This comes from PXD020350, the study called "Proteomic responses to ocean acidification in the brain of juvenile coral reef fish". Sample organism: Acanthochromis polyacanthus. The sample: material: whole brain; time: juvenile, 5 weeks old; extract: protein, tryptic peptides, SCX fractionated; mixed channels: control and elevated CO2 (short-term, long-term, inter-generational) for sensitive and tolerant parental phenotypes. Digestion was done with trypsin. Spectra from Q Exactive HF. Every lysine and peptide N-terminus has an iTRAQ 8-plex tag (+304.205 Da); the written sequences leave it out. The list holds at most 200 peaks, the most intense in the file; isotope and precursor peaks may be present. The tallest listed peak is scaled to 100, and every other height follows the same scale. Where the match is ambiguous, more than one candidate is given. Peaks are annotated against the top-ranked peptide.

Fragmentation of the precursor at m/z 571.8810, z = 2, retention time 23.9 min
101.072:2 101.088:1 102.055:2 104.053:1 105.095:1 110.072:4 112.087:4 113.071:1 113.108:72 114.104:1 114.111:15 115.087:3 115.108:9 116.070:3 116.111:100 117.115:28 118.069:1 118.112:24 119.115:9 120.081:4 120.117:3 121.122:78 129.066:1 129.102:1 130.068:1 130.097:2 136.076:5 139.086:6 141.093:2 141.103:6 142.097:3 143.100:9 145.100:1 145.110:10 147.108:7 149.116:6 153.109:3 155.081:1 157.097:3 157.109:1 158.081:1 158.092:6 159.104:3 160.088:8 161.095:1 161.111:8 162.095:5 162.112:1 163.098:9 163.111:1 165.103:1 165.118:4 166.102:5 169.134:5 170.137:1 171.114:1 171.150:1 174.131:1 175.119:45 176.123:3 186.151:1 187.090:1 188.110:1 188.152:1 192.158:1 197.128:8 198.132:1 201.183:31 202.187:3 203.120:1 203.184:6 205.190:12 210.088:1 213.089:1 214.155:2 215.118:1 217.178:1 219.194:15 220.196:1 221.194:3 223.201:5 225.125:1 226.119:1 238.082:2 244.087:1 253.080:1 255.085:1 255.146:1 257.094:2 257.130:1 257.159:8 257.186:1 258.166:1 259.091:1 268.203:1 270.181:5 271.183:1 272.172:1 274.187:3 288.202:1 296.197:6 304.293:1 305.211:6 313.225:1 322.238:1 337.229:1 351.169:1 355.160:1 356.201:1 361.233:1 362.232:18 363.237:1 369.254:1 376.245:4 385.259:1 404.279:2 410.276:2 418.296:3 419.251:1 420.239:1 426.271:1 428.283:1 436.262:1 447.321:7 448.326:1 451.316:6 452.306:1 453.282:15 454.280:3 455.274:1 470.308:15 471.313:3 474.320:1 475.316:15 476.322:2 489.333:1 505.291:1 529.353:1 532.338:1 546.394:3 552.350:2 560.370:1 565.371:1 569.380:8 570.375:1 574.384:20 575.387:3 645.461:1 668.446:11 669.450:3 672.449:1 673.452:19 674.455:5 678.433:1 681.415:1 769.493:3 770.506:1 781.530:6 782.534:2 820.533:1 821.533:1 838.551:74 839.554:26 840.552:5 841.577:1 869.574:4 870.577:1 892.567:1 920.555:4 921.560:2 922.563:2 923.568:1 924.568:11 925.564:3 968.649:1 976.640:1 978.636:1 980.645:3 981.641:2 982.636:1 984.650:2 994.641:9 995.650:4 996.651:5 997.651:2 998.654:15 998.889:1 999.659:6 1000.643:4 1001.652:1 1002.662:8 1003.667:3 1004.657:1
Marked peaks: 175.119 [y1], 274.187 [y2], 470.308 [y4], 569.380 [y5], 668.446 [y6], 781.530 [y7], 362.232 [b1], 475.316 [b2], 574.384 [b3], 673.452 [b4], 770.506 [b5], 869.574 [b6], 968.649 [b7], 157.109 [y1-H2O], 158.092 [y1-NH3], 257.159 [y2-NH3], 453.282 [y4-NH3], 552.350 [y5-NH3], 447.321 [a2], 546.394 [a3], 645.461 [a4], 841.577 [a6], 296.197 [internal VVP], 112.087 [R-NH3 immonium], 305.211 [tag ion], 113.108 [reporter ion], 114.104 [reporter ion], 114.111 [reporter ion], 115.108 [reporter ion], 116.111 [reporter ion], 117.115 [reporter ion], 118.112 [reporter ion], 119.115 [reporter ion], 120.117 [reporter ion], 121.122 [reporter ion], 176.123 [y1 isotope], 258.166 [y2-NH3 isotope], 363.237 [b1 isotope], 448.326 [a2 isotope], 471.313 [y4 isotope], 476.322 [b2 isotope], 575.387 [b3 isotope], 669.450 [y6 isotope], 674.455 [b4 isotope], 782.534 [y7 isotope], 870.577 [b6 isotope]
Proposed peptide: GLVVPVVR (prob. 99%)
PTMs: only the fixed ones
Theoretical neutral mass: 1141.7490 Da
Precursor error: -1.3 ppm
Cleavages seen: 7 of 7
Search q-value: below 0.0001
Observed mass: 1141.747 Da
Order not shown by the fragments: none